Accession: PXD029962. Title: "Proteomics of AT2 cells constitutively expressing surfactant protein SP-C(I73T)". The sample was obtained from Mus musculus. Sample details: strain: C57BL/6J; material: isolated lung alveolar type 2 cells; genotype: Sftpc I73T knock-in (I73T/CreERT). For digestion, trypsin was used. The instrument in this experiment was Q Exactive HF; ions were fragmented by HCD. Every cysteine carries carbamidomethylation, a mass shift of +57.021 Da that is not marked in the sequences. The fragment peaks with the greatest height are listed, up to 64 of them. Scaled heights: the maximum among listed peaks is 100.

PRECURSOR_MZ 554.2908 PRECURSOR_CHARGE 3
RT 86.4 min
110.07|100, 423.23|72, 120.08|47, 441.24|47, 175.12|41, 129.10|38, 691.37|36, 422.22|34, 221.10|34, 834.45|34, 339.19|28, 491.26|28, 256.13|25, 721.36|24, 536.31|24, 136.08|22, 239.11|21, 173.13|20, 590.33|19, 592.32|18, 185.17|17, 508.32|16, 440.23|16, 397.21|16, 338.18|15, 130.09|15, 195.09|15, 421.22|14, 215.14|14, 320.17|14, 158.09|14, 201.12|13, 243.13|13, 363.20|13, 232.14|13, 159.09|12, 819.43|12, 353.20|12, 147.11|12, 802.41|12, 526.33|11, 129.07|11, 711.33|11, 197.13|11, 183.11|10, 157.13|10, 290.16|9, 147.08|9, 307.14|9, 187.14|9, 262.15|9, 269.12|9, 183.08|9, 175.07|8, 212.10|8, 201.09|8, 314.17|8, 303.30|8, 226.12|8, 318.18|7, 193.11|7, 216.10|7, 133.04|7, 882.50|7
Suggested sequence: QSALEAELQTVQTSR [99%]
Mods: none
Molecular formula: C68H117N21O27
Calculated mass: 1659.8428 Da
Backbone bonds with an ion: 8 of 14
Protein: Utrophin (Utrn, E9Q6R7)
Position in protein: 2433-2447
Taxon: Mus musculus
Precursor neutral mass: 1659.851 Da
Residues whose order the peaks leave open: Q1-S2, A3-L8
Matched peaks: [(175.12, "y1"), (691.37, "y6"), (491.26, "y4"), (590.33, "y5"), (158.09, "y1-17"), (363.20, "y3"), (819.43, "y7"), (802.41, "y7-17"), (711.33, "b7-18"), (262.15, "y2"), (269.12, "b3-18"), (216.10, "b2")]